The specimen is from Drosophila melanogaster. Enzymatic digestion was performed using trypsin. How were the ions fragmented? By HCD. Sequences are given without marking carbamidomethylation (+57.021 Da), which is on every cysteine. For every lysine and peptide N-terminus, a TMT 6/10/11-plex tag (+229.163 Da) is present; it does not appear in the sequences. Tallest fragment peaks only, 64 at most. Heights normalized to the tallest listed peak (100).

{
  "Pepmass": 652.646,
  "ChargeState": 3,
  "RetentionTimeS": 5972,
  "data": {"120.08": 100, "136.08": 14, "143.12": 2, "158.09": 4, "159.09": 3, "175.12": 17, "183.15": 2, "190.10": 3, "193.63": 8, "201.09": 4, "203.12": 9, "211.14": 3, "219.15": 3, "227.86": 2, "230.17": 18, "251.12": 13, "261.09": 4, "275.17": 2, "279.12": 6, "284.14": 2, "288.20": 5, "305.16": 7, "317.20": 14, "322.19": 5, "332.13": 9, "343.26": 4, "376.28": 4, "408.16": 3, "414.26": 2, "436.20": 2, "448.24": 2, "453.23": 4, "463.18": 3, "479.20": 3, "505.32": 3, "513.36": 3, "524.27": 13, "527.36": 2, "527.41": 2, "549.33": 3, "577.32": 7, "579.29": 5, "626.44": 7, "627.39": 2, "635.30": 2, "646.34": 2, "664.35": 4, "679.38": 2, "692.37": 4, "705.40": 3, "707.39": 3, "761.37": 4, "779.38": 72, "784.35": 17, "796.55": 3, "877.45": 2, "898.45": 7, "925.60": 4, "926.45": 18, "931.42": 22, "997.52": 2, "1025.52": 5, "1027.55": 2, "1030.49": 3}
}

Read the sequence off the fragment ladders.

The precursor sits at m/z 652.646 with charge 3+, so the neutral mass is 1954.916 Da.

y series, C-terminal end first, starting from the mass of water plus a proton (19.018):
y1 175.12: +156.10 = R
y2 322.19: +147.07 = F
y3 453.23: +131.04 = M
y4 524.27: +71.04 = A
y6 784.35: +260.08 = a gap that could be E + M
y7 931.42: +147.07 = F
y8 1030.49: +99.07 = V
The last y ion falls 925.43 short of MH+, which corresponds to an open gap

From a start of one proton (1.007), the b ions read from the N-terminal end:
b1 317.20: +316.19 = S with the terminal +229.16
b2 414.26: +97.06 = P
b3 577.32: +163.06 = Y
b4 664.35: +87.03 = S
b5 779.38: +115.03 = D
b6 926.45: +147.07 = F
b7 1025.52: +99.07 = V

Partial sequence: SPYSDFVF(260.08 Da)AMFR.

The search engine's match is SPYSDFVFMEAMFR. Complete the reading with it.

260.08: ME, 260.083 by calculation
Calculated mass 1954.916 Da; observed 1954.916 Da.

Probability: 0.99
Ion assignments:
m/z 175.12: y1
m/z 322.19: y2
m/z 453.23: y3
m/z 524.27: y4
m/z 784.35: y6
m/z 931.42: y7
m/z 1030.49: y8
m/z 317.20: b1
m/z 414.26: b2
m/z 577.32: b3
m/z 664.35: b4
m/z 779.38: b5
m/z 926.45: b6
m/z 1025.52: b7
m/z 158.09: y1-17
m/z 305.16: y2-17
m/z 436.20: y3-17
m/z 635.30: y5-18
m/z 646.34: b4-18
m/z 761.37: b5-18
m/z 549.33: a3
m/z 898.45: a6
m/z 997.52: a7
m/z 201.09: int. EA
m/z 251.12: int. FM-28
m/z 261.09: int. ME
m/z 279.12: int. FM
m/z 332.13: int. MEA
m/z 408.16: int. FME
m/z 463.18: int. PYSD
m/z 479.20: int. FMEA
m/z 120.08: imm. F
m/z 136.08: imm. Y
m/z 230.17: cleaved tag